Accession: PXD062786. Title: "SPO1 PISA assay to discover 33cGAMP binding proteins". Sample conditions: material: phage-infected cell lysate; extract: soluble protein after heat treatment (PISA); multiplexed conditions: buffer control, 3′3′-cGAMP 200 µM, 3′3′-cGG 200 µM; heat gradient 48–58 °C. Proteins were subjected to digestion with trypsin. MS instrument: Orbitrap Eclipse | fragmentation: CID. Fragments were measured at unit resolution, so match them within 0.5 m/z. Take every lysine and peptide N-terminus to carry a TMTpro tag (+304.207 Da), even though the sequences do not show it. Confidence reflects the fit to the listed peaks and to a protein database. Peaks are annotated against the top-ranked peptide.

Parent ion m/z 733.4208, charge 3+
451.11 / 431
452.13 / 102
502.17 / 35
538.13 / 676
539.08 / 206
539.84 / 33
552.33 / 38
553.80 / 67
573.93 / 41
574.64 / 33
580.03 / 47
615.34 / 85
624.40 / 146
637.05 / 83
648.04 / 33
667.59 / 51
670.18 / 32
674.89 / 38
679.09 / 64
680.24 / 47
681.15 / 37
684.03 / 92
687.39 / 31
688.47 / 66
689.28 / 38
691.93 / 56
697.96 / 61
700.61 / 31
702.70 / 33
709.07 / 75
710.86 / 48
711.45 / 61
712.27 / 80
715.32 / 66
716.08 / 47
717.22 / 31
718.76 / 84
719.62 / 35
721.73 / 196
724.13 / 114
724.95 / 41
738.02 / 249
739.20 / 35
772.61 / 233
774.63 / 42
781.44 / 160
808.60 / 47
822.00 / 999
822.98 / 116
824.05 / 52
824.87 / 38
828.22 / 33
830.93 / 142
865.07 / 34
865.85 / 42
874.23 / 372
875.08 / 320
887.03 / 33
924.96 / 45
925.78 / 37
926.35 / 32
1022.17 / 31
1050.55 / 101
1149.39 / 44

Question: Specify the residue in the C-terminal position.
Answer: That is lysine (K).

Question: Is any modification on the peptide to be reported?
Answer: No, nothing to report.

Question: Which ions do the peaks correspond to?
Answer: y1 +K (451.11); y2 +S (538.13); y3 +V (637.05); y4 +S (724.13); b9 2+ (624.40); b11 2+ +QV (738.02); b12 2+ +S (781.44); b13 2+ +V (830.93); b14 2+ +S (874.23); b9-H2O 2+ (615.34); b13-H2O 2+ (822.00); y1 iso1 (452.13); y2 iso1 (539.08); y4 iso1 (724.95)

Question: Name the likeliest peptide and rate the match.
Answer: AIAQDTELTQVSVSK, 0.99